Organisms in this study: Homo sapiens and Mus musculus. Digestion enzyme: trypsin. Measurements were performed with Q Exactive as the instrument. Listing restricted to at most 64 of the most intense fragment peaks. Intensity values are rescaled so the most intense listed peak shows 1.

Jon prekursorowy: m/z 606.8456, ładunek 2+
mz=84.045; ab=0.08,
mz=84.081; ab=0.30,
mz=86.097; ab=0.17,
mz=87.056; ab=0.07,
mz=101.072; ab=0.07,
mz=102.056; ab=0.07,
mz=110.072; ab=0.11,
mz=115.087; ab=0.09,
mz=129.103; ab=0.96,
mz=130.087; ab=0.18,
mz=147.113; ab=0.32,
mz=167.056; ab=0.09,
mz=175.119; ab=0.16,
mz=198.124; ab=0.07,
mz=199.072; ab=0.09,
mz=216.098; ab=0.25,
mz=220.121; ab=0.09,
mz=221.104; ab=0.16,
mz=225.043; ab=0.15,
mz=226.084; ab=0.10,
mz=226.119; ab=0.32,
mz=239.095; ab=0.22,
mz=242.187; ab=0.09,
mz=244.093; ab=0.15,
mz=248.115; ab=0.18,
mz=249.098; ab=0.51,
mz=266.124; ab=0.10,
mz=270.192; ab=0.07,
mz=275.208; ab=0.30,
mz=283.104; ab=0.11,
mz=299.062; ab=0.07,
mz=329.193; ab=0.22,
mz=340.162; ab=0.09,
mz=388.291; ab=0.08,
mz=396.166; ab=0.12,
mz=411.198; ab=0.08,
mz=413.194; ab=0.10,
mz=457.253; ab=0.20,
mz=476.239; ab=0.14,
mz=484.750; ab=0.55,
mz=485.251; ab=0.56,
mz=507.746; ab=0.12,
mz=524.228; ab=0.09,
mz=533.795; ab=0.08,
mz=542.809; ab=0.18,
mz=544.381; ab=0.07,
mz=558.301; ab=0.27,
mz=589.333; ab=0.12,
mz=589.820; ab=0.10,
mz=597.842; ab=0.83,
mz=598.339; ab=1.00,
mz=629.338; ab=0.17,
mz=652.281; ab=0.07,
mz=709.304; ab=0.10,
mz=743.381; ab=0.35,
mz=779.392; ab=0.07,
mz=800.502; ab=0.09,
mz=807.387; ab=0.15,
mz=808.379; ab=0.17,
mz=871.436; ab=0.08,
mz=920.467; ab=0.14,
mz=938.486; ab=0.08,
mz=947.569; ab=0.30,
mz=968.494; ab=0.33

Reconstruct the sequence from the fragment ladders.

Precursor: m/z 606.8456; charge: 2+; neutral mass: 1211.677 Da.

y series (read from the C-terminus; start 19.018, water plus a proton):
y1 147.113: +128.095 = K
y2 275.208: +128.095 = K
y3 388.291: +113.083 = L/I
y ion 544.381: +156.090 = a gap consistent with R, or G + V
y ion 800.502: +256.121 = possibly Q + Q
y ion 947.569: +147.067 = F
From the last y ion to the whole peptide (MH+): 265.11 = a gap consistent with H + Q

b series, read from the N-terminus, starting from a proton (1.007):
b2 266.124: +265.117 = a gap consistent with H + Q
b3 413.194: +147.070 = F
b ion 938.486: +525.292 = a gap (residues unknown)
Difference between MH+ less water and the last b ion: 256.19 = possibly K + K

Sequence with mass gaps: [gap 265.117]F[gap 256.121][gap 156.090]LKK. L stands for leucine or isoleucine, which have the same mass.

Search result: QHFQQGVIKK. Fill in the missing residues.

265.117 Da is QH, whose residues add up to 265.117.
256.121 Da is QQ, whose residues add up to 256.117.
156.090 Da is GV, whose residues add up to 156.090.
Peptide mass: 1211.677 Da (calculated).

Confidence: confident
Identified fragments: [(598.339, "precursor-NH3++"), (129.103, "y1-H2O"), (597.842, "precursor-H2O++"), (249.098, "b2-NH3"), (147.113, "y1"), (947.569, "y8"), (84.081, "immonium K-NH3"), (275.208, "y2"), (130.087, "y1-NH3"), (248.115, "b2-H2O"), (86.097, "immonium L/I"), (808.379, "b7-NH3"), (807.387, "b7-H2O"), (920.467, "b8-H2O"), (396.166, "b3-NH3"), (110.072, "immonium H"), (709.304, "b6-NH3"), (266.124, "b2"), (413.194, "b3"), (524.228, "b4-NH3"), (800.502, "y7"), (242.187, "IK internal"), (938.486, "b8"), (388.291, "y3"), (533.795, "b9++"), (84.045, "immonium Q-NH3"), (101.072, "a1"), (544.381, "y5"), (652.281, "b5-NH3")]
Probably mixed in: NEPQNATGAPGR/2 at m/z 606.29, with y1 175.119, b2 244.093, y3 329.193, y5 457.253, y6 558.301, y7 629.338, y8 743.381, y9 871.436, y10 968.494